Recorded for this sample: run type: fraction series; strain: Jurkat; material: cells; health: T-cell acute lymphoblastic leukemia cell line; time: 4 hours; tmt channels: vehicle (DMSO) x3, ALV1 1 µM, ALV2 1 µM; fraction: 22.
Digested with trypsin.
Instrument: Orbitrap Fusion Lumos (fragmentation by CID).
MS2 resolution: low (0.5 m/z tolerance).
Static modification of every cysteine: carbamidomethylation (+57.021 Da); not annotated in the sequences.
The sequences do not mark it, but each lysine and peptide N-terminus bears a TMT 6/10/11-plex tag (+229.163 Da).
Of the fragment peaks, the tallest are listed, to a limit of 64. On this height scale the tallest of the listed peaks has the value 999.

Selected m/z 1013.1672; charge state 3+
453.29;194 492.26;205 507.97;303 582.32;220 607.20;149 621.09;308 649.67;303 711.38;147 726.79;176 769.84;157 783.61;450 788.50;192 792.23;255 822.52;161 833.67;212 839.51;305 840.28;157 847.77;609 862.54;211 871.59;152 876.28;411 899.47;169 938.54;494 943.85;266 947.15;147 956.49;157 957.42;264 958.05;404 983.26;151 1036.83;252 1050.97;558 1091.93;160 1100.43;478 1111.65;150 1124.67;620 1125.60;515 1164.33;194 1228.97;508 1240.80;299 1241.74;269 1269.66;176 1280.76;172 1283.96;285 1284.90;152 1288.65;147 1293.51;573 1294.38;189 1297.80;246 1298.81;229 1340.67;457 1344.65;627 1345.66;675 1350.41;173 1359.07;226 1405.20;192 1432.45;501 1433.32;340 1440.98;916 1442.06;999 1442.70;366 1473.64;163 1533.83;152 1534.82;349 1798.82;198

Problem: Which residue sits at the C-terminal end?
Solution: The residue is arginine (R).

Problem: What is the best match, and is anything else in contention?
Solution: ELCRPEILGPGNQGYWVQEEMFR
Confidence: near certain

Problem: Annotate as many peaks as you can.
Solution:
y3: 453.29
y4: 582.32
y5: 711.38
y6: 839.51
y7: 938.54
y8: 1124.67
y10: 1344.65
y15++: 899.47
y21++: 1283.96
b4: 788.50
b6++: 507.97
b8: 1240.80
b8++: 621.09
b9: 1297.80
b9++: 649.67
b11++: 726.79
b12++: 783.61
b13++: 847.77
b14++: 876.28
b15++: 957.42
b16++: 1050.97
b17++: 1100.43
b18++: 1164.33
b19++: 1228.97
b20++: 1293.51
b21++: 1359.07
b22++: 1432.45
y9-H2O: 1269.66
y16-H2O++: 947.15
b9-NH3: 1280.76
y13++ or y6-NH3: 822.52
b8 M+1: 1241.74
b9 M+1: 1298.81

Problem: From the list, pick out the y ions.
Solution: y3, y4, y5, y6, y7, y8, y10, y15 and y21.

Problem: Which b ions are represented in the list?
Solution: b4, b6, b8, b9, b11, b12, b13, b14, b15, b16, b17, b18, b19, b20, b21 and b22.

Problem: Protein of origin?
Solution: Chromodomain-helicase-DNA-binding protein 6 (CHD6, Q8TD26), residues 1412 to 1434.

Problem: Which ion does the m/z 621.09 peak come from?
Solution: It is b8++ at m/z 621.09: the first 8 residues (ELCRPEIL), charge 2+.